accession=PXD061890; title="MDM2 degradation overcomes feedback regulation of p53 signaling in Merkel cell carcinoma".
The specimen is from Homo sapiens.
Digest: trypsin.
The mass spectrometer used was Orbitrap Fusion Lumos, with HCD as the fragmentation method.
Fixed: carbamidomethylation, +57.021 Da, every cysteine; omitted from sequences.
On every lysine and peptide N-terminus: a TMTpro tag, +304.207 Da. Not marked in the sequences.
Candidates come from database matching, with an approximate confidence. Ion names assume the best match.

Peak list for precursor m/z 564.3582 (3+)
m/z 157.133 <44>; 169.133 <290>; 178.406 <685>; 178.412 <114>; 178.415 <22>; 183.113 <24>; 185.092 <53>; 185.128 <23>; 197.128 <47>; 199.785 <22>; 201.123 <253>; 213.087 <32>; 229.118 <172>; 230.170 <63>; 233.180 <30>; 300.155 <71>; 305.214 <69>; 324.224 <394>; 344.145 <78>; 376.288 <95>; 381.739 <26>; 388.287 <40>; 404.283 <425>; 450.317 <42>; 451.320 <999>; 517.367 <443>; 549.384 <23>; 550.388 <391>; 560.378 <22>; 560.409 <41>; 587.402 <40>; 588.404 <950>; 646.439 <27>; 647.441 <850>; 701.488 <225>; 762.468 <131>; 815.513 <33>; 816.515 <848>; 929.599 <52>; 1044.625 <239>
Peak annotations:
y1: 451.320
y2: 550.388
y3: 647.441
y3 2+: 324.224
y4: 762.468
y4 2+: 381.739
b1: 404.283
b2: 517.367
b3: 588.404
b4: 701.488
b5: 816.515
b6: 929.599
b7: 1044.625
a1: 376.288
a3: 560.409
int IA-CO: 157.133
int PV-CO: 169.133
int DP-CO: 185.092
int IA: 185.128
int PV: 197.128
int ID-CO: 201.123
int DP: 213.087
int ID: 229.118
int AID: 300.155
int DID: 344.145
intact tag: 305.214
Possible identities:
* VIAIDIDPVK (99%)
Modified residues: only the fixed ones
Intensity explained: 86%
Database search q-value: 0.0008
Protein: Trimethylguanosine synthase (TGS1, Q96RS0)
Species: Homo sapiens
Precursor neutral mass: 1690.053 Da